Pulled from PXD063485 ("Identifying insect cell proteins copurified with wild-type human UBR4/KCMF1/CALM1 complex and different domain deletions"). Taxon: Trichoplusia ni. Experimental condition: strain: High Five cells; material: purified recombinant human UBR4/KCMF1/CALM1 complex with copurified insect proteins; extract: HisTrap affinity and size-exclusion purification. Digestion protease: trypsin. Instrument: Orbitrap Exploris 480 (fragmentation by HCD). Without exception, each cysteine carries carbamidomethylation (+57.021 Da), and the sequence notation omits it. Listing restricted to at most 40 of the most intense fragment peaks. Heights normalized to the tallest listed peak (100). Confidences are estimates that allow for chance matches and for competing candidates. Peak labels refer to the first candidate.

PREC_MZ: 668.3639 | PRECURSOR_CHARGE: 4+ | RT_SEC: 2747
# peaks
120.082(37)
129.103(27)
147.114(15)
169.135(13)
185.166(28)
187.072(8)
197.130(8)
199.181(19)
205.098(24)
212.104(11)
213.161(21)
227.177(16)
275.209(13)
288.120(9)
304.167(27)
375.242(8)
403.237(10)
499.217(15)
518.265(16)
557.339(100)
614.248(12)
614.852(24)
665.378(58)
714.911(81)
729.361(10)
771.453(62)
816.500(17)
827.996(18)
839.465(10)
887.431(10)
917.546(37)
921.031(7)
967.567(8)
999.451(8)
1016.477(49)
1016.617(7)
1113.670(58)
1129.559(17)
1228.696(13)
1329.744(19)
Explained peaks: 147.114 = y1, 275.209 = y2, 816.500 = y7, 917.546 = y8, 1016.617 = y9, 1113.670 = y10, 557.339 = y10++, 1228.696 = y11, 614.852 = y11++, 1329.744 = y12, 665.378 = y12++, 714.911 = y13++, 771.453 = y14++, 827.996 = y15++, 921.031 = y17++, 205.098 = b2, 304.167 = b3, 403.237 = b4, 518.265 = b5, 729.361 = b7, 887.431 = b9, 1016.477 = b10, 1129.559 = b11, 129.103 = y1-H2O, 999.451 = b10-NH3, 375.242 = a4, 169.135 = PV-CO internal, 185.166 = IV-CO internal, 187.072 = GE internal, 197.130 = PV internal, 199.181 = II-CO internal, 212.104 = PN internal, 213.161 = IV internal, 227.177 = II internal, 288.120 = TGE internal, 499.217 = PNTGE internal, 120.082 = immonium F
Proposed sequence: FGVVDPNTGEIIVTDPVTGKQEVKK
ID confidence: confident
Mods: none | Mass error: -0.4 ppm | Explained intensity: 97% | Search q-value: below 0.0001 | Species: Trichoplusia ni